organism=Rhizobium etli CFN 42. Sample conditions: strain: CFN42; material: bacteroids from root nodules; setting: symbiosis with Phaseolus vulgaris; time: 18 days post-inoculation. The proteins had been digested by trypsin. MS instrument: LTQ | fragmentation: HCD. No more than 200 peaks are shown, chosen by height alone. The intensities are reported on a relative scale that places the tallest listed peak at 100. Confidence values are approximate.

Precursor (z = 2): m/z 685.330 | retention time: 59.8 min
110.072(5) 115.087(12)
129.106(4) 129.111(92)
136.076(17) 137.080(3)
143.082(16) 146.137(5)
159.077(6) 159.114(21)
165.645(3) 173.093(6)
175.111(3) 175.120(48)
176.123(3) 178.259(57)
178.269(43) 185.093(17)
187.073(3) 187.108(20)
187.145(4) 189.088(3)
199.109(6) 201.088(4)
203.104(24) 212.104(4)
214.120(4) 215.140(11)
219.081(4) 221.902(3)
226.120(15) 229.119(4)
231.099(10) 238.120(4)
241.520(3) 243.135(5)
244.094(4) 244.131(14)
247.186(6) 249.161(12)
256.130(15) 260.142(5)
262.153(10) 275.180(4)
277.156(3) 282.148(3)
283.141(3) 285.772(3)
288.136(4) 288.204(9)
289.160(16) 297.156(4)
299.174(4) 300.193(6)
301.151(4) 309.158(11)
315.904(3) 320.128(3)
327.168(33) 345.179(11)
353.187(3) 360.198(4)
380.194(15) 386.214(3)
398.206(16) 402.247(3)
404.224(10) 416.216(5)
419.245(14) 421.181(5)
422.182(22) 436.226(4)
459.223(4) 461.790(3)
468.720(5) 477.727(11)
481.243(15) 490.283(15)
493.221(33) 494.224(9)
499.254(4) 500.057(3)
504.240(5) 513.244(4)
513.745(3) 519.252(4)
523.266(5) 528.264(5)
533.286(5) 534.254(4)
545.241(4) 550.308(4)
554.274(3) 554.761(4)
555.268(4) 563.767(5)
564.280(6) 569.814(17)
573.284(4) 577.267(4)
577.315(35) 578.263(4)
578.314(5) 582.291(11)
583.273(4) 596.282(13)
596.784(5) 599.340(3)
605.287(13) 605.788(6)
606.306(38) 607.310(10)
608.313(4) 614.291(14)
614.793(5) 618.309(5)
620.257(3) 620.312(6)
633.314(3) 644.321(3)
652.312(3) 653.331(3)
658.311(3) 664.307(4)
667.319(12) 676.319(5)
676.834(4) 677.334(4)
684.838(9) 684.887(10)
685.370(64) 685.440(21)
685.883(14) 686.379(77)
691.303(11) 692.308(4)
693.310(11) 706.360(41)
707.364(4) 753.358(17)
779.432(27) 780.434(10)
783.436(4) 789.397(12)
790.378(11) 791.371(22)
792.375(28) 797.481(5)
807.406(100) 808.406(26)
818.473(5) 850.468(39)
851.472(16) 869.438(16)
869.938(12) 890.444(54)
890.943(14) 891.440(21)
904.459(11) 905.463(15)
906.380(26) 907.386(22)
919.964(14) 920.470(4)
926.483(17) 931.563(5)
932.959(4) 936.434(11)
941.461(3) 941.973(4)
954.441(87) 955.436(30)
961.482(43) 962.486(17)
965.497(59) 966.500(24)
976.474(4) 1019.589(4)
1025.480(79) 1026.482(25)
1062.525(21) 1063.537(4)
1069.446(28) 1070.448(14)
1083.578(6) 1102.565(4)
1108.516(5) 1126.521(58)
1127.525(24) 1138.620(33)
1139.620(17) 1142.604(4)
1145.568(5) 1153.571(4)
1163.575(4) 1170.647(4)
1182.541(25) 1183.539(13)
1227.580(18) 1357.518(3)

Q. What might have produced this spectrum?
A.
1. AATTAM(+15.99)TESAMLR (99%)

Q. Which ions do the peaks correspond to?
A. 175.12 y1, 288.20 y2, 419.25 y3, 490.28 y4, 577.32 y5, 706.36 y6, 807.41 y7, 954.44 y8, 477.73 y8(2+), 1025.48 y9, 513.24 y9(2+), 1126.52 y10, 563.77 y10(2+), 1227.58 y11, 614.29 y11(2+), 143.08 b2, 244.13 b3, 345.18 b4, 416.22 b5, 789.40 y7-H2O, 790.38 y7-NH3, 890.44 y8-CH4SO, 936.43 y8-H2O, 468.72 y8-H2O(2+), 961.48 y9-CH4SO, 481.24 y9-CH4SO(2+), 504.24 y9-H2O(2+), 1062.53 y10-CH4SO, 1108.52 y10-H2O, 554.76 y10-H2O(2+), 1163.58 y11-CH4SO, 582.29 y11-CH4SO(2+), 605.29 y11-H2O(2+), 226.12 b3-H2O, 327.17 b4-H2O, 398.21 b5-H2O, 499.25 b6-CH4SO, 545.24 b6-H2O, 115.09 a2, 653.33 precursor-CH4SO(2+), 676.32 precursor-H2O(2+), 320.13 internal TAM(+15.99), 176.12 y1 13C, 513.75 y9(2+) 13C, 578.31 y5 13C, 605.79 y11-H2O(2+) 13C, 614.79 y11(2+) 13C, 707.36 y6 13C, 808.41 y7 13C, 891.44 y8-CH4SO 13C, 955.44 y8 13C, 962.49 y9-CH4SO 13C, 1026.48 y9 13C, 1063.54 y10-CH4SO 13C, 1127.53 y10 13C

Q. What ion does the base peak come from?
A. At m/z 807.406 the ion is y7, which denotes the last 7 residues (TESAMLR), charge 1+.

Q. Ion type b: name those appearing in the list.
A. b2, b3, b4 and b5.